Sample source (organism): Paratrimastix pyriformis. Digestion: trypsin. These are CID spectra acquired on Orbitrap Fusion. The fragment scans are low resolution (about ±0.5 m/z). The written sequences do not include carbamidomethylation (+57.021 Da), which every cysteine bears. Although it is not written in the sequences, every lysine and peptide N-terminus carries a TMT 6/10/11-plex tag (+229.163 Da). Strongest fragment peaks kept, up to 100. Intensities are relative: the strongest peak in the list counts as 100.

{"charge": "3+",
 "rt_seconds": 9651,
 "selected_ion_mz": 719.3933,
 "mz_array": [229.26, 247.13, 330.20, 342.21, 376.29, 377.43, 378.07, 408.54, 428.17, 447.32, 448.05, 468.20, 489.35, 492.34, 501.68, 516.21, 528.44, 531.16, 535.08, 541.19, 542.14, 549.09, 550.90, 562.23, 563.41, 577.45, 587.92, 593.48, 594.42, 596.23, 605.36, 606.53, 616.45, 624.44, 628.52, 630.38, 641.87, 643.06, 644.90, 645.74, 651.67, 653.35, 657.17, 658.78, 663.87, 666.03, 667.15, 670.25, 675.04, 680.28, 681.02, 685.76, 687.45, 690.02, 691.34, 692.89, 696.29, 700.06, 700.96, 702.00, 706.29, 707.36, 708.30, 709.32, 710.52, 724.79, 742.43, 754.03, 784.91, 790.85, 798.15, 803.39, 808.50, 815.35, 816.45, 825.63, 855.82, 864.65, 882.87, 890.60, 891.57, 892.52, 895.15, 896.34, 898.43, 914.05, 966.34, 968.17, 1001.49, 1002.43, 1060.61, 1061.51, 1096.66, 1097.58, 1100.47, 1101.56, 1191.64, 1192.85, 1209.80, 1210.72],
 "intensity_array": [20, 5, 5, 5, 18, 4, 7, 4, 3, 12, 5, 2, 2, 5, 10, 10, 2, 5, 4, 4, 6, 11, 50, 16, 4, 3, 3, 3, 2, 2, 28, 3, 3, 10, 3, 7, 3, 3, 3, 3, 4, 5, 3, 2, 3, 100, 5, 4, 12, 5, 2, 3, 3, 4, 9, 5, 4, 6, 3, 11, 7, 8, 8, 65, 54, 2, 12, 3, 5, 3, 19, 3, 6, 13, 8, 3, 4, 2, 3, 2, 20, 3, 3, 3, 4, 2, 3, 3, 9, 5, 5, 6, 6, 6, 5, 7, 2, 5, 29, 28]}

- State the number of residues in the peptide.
  15 amino acid residues.

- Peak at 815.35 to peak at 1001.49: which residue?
  Measured gap 186.14 versus residue mass 186.08: a match to tryptophan (W).

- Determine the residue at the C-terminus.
  Lysine, written K.

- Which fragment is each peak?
  376.29 = y1 +K | 447.32 = y2 +A | 562.23 = y3 +D | 709.32 = y4 +F | 808.50 = y5 +V | 898.43 = y14++ | 815.35 = b6 | 1001.49 = b7 +W | 501.68 = b7++ | 1100.47 = b8 +V | 550.90 = b8++ | 624.44 = b9++ +F | 675.04 = b10++ +T | 798.15 = b12++ +VF | 691.34 = y4-H2O | 666.03 = b10-H2O++ | 377.43 = y1 13C | 563.41 = y3 13C | 816.45 = b6 13C | 1002.43 = b7 13C

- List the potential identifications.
  - MSGPNVWVFTVFDAK: 0.99

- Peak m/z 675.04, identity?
  m/z 675.04 is due to b10++, that is, the first 10 residues (MSGPNVWVFT), charge 2+.

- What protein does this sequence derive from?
  Uncharacterized protein (PAPYR_5406, A0ABQ8UI14), residues 292 to 306.

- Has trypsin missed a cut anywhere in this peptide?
  No site was missed.